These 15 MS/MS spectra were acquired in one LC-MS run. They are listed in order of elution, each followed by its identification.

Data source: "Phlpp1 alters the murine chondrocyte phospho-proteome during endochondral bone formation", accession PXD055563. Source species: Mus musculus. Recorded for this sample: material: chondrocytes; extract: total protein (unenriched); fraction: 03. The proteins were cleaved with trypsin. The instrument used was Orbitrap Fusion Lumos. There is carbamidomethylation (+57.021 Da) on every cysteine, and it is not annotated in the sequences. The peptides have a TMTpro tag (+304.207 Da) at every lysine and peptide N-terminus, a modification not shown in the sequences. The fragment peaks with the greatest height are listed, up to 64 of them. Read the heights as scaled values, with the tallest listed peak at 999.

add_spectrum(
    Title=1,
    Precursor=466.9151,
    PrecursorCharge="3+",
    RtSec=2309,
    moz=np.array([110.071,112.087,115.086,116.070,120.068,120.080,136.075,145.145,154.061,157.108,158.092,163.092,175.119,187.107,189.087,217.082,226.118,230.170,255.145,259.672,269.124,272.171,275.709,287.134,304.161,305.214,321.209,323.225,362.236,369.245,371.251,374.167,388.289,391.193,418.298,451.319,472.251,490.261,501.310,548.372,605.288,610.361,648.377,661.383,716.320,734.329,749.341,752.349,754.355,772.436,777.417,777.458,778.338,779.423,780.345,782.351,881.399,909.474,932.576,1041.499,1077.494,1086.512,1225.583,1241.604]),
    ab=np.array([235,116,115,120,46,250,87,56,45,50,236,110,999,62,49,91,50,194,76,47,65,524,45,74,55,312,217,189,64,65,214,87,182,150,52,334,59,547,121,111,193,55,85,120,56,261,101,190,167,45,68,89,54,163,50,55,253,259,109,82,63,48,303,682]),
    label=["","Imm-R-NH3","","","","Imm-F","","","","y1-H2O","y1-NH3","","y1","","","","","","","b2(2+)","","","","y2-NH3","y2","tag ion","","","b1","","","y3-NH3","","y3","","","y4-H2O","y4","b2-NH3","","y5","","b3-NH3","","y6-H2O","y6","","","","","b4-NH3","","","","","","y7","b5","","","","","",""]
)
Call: GRFEDVSER
ID confidence: 0.99
Modifications: only the fixed ones
Calculated mass: 1397.7224 Da
Bonds covered: 8 of 8
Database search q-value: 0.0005
Order taken from the database: none

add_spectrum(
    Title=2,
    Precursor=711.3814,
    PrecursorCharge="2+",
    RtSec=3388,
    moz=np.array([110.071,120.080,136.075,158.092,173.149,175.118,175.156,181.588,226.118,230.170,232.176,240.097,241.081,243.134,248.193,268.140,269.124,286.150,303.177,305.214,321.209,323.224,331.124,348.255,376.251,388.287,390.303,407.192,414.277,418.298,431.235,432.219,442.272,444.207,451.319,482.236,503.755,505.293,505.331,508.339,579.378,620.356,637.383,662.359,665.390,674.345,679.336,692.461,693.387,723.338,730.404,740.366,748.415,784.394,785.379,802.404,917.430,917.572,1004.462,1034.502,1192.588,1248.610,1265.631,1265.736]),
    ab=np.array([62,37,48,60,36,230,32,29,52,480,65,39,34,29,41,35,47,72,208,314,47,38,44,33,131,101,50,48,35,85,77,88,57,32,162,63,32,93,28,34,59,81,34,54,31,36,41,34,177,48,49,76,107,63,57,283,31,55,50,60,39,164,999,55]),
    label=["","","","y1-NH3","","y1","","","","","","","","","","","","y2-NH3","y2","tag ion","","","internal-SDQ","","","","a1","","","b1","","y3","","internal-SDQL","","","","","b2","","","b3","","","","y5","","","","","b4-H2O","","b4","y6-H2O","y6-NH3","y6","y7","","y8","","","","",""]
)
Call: LSDQLEEQR
ID confidence: 0.99
Modifications: only the fixed ones
Calculated mass: 1420.7483 Da
Bonds covered: 7 of 8
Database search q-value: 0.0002
Order taken from the database: L5-E6

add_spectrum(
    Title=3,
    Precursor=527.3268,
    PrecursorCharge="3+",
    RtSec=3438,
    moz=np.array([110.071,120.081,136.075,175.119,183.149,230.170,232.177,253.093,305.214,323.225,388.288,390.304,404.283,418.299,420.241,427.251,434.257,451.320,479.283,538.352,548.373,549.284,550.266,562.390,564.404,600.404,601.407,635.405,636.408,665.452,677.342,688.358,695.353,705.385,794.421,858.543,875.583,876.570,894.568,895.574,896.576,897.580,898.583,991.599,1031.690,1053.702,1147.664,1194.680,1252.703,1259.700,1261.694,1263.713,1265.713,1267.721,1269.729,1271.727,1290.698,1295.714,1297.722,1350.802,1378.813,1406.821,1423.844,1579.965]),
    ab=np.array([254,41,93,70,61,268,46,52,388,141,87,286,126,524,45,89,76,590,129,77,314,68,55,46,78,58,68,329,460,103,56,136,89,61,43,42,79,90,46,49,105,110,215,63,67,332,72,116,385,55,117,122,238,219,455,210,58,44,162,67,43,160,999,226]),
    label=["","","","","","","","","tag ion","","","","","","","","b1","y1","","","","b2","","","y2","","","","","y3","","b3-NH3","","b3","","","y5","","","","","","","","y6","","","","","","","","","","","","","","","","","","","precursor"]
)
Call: EDRPITIK
ID confidence: 0.90
Modifications: only the fixed ones
Calculated mass: 1578.9590 Da
Bonds covered: 6 of 7
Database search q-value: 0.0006
Order taken from the database: P4-I5

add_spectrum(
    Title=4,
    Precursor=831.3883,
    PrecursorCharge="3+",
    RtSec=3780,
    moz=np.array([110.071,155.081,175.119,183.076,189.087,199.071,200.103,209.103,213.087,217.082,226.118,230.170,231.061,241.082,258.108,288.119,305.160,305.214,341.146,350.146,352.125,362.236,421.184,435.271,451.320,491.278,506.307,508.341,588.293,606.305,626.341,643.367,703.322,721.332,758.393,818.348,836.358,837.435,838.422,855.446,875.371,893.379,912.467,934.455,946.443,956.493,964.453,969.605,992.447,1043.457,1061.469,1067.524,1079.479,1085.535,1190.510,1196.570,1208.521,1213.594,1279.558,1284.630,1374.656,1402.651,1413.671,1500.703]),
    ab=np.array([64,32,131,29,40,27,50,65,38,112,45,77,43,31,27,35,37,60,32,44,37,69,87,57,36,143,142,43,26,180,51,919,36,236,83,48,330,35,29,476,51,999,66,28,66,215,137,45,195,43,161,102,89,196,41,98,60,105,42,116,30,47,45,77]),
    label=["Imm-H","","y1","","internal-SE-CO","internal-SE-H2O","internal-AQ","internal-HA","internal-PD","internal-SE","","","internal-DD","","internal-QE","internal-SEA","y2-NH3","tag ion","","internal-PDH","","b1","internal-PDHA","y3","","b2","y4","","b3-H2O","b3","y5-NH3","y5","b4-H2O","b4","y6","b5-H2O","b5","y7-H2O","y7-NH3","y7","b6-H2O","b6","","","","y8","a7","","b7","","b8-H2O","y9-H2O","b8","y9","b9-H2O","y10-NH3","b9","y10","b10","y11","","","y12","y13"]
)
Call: GEDDDGVSEAQETPDHAIFR
ID confidence: 0.99
Modifications: only the fixed ones
Calculated mass: 2491.1424 Da
Bonds covered: 18 of 19
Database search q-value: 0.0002
Order taken from the database: I18-F19

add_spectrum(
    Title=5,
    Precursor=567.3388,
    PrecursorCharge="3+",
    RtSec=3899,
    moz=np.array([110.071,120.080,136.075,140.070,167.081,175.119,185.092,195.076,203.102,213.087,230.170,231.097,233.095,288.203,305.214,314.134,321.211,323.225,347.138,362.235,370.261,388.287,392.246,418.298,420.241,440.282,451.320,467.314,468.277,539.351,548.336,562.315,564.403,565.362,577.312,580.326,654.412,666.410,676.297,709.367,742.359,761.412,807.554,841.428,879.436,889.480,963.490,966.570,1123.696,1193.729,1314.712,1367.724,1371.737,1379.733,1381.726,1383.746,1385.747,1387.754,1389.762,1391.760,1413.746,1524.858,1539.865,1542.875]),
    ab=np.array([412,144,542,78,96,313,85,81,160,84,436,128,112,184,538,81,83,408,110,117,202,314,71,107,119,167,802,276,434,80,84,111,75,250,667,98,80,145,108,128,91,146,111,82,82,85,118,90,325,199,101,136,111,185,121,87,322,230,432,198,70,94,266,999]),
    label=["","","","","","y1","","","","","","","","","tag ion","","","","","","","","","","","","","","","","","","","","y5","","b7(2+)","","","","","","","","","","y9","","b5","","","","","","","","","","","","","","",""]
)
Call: KAVTDAIMSR
ID confidence: 0.90
Modifications: only the fixed ones
Calculated mass: 1698.9948 Da
Bonds covered: 4 of 9
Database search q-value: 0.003
Order taken from the database: A2-D5, A6-I7, M8-S9

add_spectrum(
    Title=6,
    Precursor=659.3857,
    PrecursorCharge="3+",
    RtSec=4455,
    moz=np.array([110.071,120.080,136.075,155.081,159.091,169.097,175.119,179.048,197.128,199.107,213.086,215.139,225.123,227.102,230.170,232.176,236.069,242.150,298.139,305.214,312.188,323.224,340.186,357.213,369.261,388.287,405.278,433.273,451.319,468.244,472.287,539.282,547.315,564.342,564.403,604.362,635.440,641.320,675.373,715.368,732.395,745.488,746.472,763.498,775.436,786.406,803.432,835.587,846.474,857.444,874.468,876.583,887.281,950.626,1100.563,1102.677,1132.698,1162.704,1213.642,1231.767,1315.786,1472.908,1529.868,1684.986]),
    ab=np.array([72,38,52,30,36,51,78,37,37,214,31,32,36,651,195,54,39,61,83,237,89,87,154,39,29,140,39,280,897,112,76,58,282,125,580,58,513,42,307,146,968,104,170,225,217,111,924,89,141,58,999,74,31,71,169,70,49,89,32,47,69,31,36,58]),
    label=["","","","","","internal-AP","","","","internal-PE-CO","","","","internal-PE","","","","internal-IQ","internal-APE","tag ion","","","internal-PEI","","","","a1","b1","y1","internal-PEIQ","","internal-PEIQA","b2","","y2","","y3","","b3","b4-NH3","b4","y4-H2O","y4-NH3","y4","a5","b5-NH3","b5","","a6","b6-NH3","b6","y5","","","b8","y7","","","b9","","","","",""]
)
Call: QNQGAAPEIQALK
ID confidence: 0.99
Modifications: only the fixed ones
Calculated mass: 1975.1348 Da
Bonds covered: 11 of 12
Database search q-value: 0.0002
Order taken from the database: P7-E8
Probable co-eluting peptide: KVNPDLQVEVKPSIR/4 at m/z 659.41, with y1 175.119, y4 472.287, b3 950.626, y7 1132.698, b5 1162.704, y8 1231.767, y10 1472.908, y12 1684.986

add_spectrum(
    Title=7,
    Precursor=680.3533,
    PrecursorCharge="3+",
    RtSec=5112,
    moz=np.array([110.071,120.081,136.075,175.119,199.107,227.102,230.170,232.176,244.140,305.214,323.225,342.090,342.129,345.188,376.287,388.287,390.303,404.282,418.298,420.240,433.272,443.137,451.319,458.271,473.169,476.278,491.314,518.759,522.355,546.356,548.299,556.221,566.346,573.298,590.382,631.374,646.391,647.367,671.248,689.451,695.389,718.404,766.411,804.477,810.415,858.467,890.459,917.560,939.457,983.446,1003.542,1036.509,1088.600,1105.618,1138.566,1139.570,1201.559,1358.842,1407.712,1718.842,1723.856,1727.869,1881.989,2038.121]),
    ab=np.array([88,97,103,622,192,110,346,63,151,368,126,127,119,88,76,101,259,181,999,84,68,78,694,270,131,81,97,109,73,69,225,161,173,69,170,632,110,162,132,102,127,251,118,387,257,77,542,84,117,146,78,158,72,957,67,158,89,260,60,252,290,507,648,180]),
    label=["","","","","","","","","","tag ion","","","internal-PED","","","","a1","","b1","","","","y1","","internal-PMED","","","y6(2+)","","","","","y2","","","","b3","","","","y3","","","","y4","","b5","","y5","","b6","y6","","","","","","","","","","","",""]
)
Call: IPMEDIPEDEDK
ID confidence: 0.99
Modifications: only the fixed ones
Calculated mass: 2038.0426 Da
Bonds covered: 9 of 11
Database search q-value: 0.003
Order taken from the database: P2-M3, E4-D5

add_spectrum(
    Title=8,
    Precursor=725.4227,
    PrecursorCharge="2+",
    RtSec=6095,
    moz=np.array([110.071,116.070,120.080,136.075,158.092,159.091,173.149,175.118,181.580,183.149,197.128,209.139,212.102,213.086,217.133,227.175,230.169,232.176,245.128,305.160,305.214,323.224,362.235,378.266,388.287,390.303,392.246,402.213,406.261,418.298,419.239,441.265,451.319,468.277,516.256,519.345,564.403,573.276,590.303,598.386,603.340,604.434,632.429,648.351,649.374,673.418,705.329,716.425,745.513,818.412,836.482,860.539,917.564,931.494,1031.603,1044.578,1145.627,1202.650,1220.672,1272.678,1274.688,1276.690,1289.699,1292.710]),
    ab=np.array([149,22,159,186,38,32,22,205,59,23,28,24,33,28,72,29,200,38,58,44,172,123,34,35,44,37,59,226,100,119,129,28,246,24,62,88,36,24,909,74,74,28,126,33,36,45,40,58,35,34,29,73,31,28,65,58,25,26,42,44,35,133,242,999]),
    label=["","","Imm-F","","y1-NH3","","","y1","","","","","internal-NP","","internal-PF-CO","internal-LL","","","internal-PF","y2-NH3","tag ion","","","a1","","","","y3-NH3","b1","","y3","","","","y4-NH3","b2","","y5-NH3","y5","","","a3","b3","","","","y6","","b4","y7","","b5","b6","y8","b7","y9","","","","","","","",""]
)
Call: TLLLDGNPFR
ID confidence: 0.99
Modifications: only the fixed ones
Calculated mass: 1448.8312 Da
Bonds covered: 8 of 9
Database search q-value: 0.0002
Order taken from the database: P8-F9

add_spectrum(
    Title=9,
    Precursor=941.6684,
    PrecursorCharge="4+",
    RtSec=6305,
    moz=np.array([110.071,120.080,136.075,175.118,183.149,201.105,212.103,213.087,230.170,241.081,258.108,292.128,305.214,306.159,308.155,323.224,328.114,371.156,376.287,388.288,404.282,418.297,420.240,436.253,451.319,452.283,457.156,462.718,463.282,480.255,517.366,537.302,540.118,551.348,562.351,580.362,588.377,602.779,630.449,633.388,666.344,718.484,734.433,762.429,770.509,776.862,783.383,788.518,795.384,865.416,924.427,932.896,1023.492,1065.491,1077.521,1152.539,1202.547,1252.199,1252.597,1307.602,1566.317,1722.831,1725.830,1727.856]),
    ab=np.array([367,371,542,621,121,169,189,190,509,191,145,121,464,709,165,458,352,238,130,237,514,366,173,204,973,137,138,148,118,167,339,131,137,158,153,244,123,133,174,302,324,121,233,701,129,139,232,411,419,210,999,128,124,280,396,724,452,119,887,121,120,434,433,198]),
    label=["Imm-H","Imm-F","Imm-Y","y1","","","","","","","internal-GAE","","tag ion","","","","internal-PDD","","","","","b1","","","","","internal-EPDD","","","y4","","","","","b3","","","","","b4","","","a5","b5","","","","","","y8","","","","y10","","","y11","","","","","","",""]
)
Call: LSGAEPDDEEYQEFEEM[+15.9949]LEHAEAAQDFASR
ID confidence: 0.90
Modifications: oxidation on M17
Calculated mass: 3762.6440 Da
Bonds covered: 9 of 29
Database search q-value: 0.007
Order taken from the database: S2-G3, P6-E19, A21-E22, A23-D26, F27-S29

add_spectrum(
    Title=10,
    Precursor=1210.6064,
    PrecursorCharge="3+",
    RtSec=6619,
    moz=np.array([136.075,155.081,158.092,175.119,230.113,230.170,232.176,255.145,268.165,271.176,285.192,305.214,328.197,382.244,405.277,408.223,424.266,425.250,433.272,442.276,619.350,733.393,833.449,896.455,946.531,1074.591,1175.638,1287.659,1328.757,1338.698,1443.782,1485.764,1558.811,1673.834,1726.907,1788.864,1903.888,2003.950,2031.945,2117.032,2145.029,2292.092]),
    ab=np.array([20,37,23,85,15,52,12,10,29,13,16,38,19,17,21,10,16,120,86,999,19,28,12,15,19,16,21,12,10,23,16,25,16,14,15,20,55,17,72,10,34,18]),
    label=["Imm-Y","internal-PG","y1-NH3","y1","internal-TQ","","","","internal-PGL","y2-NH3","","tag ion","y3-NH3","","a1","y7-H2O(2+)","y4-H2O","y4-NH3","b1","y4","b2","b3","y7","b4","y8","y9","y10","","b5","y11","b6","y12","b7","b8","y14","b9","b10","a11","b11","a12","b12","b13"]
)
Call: QWNYKDDDDDQLFYTQLYLDPGLR
ID confidence: 0.99
Modifications: only the fixed ones
Calculated mass: 3628.7971 Da
Bonds covered: 19 of 23
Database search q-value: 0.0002
Order taken from the database: Y18-D20, P21-L23

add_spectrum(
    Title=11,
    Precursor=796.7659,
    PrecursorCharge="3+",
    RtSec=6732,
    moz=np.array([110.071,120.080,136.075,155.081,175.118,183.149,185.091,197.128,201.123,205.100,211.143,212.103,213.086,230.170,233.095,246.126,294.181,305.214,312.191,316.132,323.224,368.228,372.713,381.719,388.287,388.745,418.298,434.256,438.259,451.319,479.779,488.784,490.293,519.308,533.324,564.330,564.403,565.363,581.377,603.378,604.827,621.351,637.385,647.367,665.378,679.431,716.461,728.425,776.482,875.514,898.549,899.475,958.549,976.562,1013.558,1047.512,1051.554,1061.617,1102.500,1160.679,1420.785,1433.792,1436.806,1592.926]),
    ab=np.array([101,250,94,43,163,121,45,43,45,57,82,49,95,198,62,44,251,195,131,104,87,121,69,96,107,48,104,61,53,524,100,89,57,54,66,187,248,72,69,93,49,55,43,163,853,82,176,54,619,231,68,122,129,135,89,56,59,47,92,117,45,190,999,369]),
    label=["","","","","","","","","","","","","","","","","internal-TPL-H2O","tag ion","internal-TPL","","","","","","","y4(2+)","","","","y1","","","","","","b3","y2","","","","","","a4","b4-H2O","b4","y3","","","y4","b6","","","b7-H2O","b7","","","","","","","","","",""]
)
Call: STATPLTMTMCLPDLK
ID confidence: 0.99
Modifications: only the fixed ones
Calculated mass: 2387.2760 Da
Bonds covered: 8 of 15
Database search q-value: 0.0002
Order taken from the database: S1-A3, P5-L6, M8-L12
Probable co-eluting peptide: EVYGFLPVPLR/2 at m/z 797.47, with y1 175.118, b2 533.324, y5 581.377, y8 898.549, b6 1013.558, y9 1061.617, y10 1160.679

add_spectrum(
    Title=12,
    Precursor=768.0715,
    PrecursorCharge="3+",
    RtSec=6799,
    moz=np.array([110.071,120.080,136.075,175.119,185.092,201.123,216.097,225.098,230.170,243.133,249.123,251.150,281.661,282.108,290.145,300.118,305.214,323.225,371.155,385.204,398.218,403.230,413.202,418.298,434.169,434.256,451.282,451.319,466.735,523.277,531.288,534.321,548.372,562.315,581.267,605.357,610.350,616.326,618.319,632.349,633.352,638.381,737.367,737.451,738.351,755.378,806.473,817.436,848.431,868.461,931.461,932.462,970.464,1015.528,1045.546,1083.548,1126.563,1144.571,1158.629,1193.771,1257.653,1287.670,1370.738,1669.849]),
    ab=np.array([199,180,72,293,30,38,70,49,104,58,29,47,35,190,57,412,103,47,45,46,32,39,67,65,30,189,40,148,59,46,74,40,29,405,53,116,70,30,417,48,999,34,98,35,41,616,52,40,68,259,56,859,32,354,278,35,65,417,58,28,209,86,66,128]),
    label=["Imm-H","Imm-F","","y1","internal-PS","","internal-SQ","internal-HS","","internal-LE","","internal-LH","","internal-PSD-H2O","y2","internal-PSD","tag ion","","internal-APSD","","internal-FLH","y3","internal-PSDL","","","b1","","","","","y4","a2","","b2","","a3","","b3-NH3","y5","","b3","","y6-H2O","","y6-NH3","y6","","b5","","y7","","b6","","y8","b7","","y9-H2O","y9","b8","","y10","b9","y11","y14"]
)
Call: EQAPSDLLEFLHSQIDR
ID confidence: 0.99
Modifications: only the fixed ones
Calculated mass: 2301.1926 Da
Bonds covered: 15 of 16
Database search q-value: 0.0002
Order taken from the database: P4-S5

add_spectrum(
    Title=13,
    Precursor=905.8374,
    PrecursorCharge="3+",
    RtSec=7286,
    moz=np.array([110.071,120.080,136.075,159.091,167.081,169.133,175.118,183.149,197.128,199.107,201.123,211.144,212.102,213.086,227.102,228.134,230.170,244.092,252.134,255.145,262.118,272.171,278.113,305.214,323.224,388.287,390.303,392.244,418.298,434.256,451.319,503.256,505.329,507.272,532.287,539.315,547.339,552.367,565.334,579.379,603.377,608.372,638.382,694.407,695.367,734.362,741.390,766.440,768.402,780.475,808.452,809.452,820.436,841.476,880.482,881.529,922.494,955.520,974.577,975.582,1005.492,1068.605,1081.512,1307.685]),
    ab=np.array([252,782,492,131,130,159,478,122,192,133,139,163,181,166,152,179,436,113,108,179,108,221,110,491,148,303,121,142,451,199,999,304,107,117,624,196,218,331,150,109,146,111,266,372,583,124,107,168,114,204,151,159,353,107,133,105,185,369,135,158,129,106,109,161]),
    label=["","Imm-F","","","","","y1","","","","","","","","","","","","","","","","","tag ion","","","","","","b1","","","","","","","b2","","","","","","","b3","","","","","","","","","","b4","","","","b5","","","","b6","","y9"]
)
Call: EIFFNILVQGAEEANKER
ID confidence: 0.90
Modifications: only the fixed ones
Calculated mass: 2714.4889 Da
Bonds covered: 8 of 17
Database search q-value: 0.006
Order taken from the database: L7-Q9, G10-E17

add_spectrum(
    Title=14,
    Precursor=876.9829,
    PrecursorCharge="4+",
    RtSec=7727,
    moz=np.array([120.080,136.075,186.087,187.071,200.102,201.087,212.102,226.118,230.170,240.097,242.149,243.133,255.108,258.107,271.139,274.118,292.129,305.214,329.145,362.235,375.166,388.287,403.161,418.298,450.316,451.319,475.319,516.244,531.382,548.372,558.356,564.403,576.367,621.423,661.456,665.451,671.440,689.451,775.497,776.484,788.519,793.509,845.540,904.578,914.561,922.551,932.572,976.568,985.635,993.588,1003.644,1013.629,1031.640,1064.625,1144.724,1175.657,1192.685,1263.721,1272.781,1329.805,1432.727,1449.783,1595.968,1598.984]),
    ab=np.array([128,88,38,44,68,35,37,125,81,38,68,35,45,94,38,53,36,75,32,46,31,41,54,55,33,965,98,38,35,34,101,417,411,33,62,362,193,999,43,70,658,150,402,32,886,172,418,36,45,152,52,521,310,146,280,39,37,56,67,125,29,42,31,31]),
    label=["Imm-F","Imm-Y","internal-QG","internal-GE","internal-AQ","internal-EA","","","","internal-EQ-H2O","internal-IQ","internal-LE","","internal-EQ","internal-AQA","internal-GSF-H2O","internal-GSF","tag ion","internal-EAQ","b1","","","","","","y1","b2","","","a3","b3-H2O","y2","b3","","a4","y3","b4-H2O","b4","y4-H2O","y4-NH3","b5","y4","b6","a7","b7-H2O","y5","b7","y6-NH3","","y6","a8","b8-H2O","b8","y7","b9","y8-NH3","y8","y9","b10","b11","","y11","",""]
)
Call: GLTIVGSVIQGSFLESYGEAQAAEQTIK
ID confidence: 0.99
Modifications: only the fixed ones
Calculated mass: 3503.9009 Da
Bonds covered: 21 of 27
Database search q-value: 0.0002
Order taken from the database: S12-Y17, G18-E19

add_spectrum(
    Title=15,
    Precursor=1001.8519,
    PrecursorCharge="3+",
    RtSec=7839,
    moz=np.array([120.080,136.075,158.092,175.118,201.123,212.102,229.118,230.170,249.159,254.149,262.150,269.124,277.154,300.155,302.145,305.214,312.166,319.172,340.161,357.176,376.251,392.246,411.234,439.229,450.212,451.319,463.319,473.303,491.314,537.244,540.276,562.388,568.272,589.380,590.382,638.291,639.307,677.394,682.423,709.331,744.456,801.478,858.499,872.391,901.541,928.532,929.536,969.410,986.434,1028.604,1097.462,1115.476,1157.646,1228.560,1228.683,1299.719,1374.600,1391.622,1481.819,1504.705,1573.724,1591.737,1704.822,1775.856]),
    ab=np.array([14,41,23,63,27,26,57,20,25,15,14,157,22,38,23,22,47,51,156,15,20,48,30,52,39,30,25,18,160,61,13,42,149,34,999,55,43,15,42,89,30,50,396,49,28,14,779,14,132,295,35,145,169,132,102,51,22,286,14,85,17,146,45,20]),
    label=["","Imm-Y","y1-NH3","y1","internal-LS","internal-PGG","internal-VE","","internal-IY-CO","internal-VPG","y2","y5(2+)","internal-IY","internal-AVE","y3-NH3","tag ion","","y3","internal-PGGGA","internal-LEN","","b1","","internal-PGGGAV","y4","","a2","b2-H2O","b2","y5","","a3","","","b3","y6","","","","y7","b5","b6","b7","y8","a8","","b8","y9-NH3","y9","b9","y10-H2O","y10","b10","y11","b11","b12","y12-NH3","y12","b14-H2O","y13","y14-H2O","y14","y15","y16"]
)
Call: SVVPGGGAVEAALSIYLENYATSMGSR
ID confidence: 0.99
Modifications: only the fixed ones
Calculated mass: 3002.5344 Da
Bonds covered: 25 of 26
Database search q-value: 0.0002
Order taken from the database: P4-G5